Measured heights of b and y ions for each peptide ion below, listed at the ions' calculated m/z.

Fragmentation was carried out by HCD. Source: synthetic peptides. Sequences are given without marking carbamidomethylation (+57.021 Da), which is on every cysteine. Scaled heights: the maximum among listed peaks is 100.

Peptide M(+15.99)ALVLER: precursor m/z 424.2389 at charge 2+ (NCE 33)
175.119 92 y(1)
219.080 29 b(2)
304.162 14 y(2)
332.164 26 b(3)
417.246 60 y(3)
431.232 1 b(4)
516.314 100 y(4)
629.398 78 y(5)
700.435 33 y(6)

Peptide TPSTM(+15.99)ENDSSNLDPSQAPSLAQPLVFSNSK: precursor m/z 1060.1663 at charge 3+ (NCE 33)
147.113 24 y(1)
199.108 8 b(2)
234.145 12 y(2)
286.140 8 b(3)
341.182 12 y(6)²⁺
348.188 13 y(3)
435.220 26 y(4)
582.288 51 y(5)
681.357 24 y(6)
694.383 8 y(13)²⁺
777.308 9 b(7)
891.493 100 y(8)
1090.589 21 y(10)
1387.758 56 y(13)
1408.553 28 b(13)
1458.795 12 y(14)

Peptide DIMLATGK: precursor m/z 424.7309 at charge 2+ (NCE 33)
147.113 18 y(1)
204.134 51 y(2)
229.118 46 b(2)
305.182 87 y(3)
360.159 5 b(3)
376.219 68 y(4)
473.243 3 b(4)
489.303 56 y(5)
620.344 100 y(6)

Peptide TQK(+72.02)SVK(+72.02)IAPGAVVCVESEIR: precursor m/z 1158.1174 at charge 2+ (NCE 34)
175.119 100 y(1)
230.114 47 b(2)
288.203 62 y(2)
430.230 86 b(3)
504.278 49 y(4)
517.262 26 b(4)
816.446 16 b(6)

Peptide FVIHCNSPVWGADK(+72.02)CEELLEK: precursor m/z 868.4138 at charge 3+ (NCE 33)
147.113 100 y(1)
247.144 22 b(2)
276.155 79 y(2)
389.239 85 y(3)
497.287 39 b(4)
502.324 67 y(4)
631.366 38 y(5)
649.311 9 b(11)²⁺
653.813 8 y(10)²⁺
760.409 65 y(6)
1297.615 31 b(11)
1363.641 67 y(11)
1549.720 17 y(12)

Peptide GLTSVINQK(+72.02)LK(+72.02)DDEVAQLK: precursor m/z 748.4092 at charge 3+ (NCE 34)
147.113 18 y(1)
171.113 38 b(2)
260.197 30 y(2)
272.160 21 b(3)
359.193 6 b(4)
388.255 21 y(3)
458.261 16 b(5)
459.293 61 y(4)
558.361 26 y(5)
559.290 11 y(9)²⁺
571.345 6 b(6)
615.832 2 y(10)²⁺
687.404 22 y(6)
715.891 8 y(11)²⁺
779.920 2 y(12)²⁺
802.430 40 y(7)
813.446 8 b(8)
917.457 100 y(8)
1013.563 6 b(9)
1117.573 91 y(9)
1126.647 5 b(10)
1230.658 60 y(10)
1430.774 22 y(11)
1558.832 3 y(12)
1672.875 4 y(13)
1685.859 2 b(14)

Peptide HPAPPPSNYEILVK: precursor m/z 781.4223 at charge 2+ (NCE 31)
147.113 45 y(1)
235.119 100 b(2)
246.181 19 y(2)
306.156 37 b(3)
359.265 13 y(3)
399.698 3 b(8)²⁺
403.209 6 b(4)
472.349 12 y(4)
481.230 14 b(9)²⁺
531.795 5 y(9)²⁺
545.751 8 b(10)²⁺
580.322 34 y(10)²⁺
601.392 4 y(5)
602.293 8 b(11)²⁺
628.848 42 y(11)²⁺
658.835 1 b(12)²⁺
798.389 2 b(8)
878.498 2 y(7)
961.453 5 b(9)
965.530 2 y(8)
1062.583 13 y(9)
1090.495 1 b(10)
1159.636 21 y(10)
1256.688 47 y(11)
1316.663 3 b(12)
1327.726 8 y(12)
1424.778 4 y(13)

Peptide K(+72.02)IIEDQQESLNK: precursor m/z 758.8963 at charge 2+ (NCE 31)
147.113 10 y(1)
261.156 26 y(2)
314.207 90 b(2)
374.240 9 y(3)
400.213 1 b(6)²⁺
423.719 1 y(7)²⁺
427.292 24 b(3)
461.272 28 y(4)
464.243 1 b(7)²⁺
481.233 1 y(8)²⁺
528.764 1 b(8)²⁺
556.334 7 b(4)
590.314 14 y(5)
602.296 3 y(10)²⁺
658.838 1 y(11)²⁺
671.361 4 b(5)
685.844 1 b(11)²⁺
718.373 9 y(6)
799.420 2 b(6)
846.432 17 y(7)
927.478 1 b(7)
961.458 30 y(8)
1056.521 3 b(8)
1090.501 62 y(9)
1143.553 1 b(9)
1203.585 100 y(10)
1316.669 10 y(11)
1370.680 1 b(11)

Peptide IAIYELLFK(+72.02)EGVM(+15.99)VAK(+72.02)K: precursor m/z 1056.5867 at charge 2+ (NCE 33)
147.113 18 y(1)
185.128 63 b(2)
298.213 50 b(3)
347.229 73 y(2)
418.266 63 y(3)
461.276 28 b(4)
517.334 32 y(4)
590.318 100 b(5)
664.370 44 y(5)
703.403 63 b(6)
763.438 10 y(6)
816.487 15 b(7)
820.460 54 y(7)
949.502 57 y(8)
963.555 6 b(8)
1149.618 53 y(9)
1163.671 3 b(9)
1296.687 67 y(10)
1409.771 28 y(11)
1522.855 12 y(12)
1651.897 7 y(13)
1814.961 4 y(14)

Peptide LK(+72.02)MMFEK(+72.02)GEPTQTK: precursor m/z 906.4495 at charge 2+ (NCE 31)
147.113 8 y(1)
248.160 10 y(2)
314.207 100 b(2)
376.219 7 y(3)
445.248 51 b(3)
480.753 2 y(8)²⁺
545.275 1 y(9)²⁺
574.320 79 y(5)
576.288 7 b(4)
618.809 1 y(10)²⁺
684.329 2 y(11)²⁺
703.362 8 y(6)
723.357 2 b(5)
749.849 1 y(12)²⁺
760.384 32 y(7)
833.397 1 b(13)²⁺
852.399 5 b(6)
960.500 24 y(8)
1052.516 2 b(7)
1089.542 21 y(9)
1236.611 30 y(10)
1238.580 1 b(9)
1367.651 23 y(11)
1436.680 1 b(11)
1498.692 33 y(12)

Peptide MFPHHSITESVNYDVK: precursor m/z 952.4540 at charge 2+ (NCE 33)
147.113 54 y(1)
246.181 89 y(2)
279.116 35 b(2)
361.208 41 y(3)
513.228 26 b(4)
524.271 40 y(4)
584.266 29 b(10)²⁺
638.314 24 y(5)
696.344 46 y(12)²⁺
737.319 35 b(6)
813.400 67 y(14)²⁺
824.415 31 y(7)
1054.505 62 y(9)
1167.589 52 y(10)
1254.621 100 y(11)
1380.636 57 b(12)
1391.680 96 y(12)
1528.739 36 y(13)